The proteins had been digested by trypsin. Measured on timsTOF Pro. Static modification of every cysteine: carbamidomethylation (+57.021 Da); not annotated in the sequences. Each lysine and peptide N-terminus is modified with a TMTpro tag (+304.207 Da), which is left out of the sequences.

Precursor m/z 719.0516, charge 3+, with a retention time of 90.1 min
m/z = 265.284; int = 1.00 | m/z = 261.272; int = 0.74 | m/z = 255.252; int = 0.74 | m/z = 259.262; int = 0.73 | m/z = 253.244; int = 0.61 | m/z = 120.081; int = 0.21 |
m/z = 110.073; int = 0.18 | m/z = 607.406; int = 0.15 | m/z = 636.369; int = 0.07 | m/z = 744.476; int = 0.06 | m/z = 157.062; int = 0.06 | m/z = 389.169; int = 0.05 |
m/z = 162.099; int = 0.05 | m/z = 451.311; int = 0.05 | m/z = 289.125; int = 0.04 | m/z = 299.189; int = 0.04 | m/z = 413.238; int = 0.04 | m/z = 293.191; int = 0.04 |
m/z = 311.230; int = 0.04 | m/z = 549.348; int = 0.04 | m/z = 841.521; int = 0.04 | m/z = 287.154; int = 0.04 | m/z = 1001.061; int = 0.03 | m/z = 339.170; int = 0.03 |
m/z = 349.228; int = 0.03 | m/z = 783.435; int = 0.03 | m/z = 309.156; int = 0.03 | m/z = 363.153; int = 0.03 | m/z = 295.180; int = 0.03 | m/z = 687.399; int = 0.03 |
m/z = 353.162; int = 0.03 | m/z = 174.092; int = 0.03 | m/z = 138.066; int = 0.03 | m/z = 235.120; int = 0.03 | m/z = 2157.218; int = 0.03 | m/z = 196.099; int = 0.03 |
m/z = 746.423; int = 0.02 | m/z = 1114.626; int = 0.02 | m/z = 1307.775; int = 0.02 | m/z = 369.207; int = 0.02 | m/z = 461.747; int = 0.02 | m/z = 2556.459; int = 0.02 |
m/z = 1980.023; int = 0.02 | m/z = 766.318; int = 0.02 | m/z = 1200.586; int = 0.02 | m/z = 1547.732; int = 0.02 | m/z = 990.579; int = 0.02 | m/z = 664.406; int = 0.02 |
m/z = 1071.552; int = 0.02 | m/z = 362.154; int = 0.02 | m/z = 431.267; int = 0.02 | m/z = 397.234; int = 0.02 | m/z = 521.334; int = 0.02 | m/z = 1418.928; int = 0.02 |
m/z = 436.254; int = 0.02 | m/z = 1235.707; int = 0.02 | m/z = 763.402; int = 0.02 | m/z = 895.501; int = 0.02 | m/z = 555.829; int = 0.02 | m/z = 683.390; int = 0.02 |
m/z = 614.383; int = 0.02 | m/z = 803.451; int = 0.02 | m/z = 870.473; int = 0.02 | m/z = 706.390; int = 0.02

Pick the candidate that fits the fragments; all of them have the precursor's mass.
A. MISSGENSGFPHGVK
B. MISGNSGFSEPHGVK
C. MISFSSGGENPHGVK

Selected: C, MISFSSGGENPHGVK. The counts of b and y ions that match are 7 for A, 7 for B and 11 for C.

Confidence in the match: 99%
Fragment matches: 110.073 imm H, 120.081 imm F, 436.254 b1, 451.311 y1, 521.334 a2, 549.348 b2, 607.406 y3, 636.369 b3, 744.476 y4, 783.435 b4, 841.521 y5, 870.473 b5, 1071.552 b8, 1200.586 b9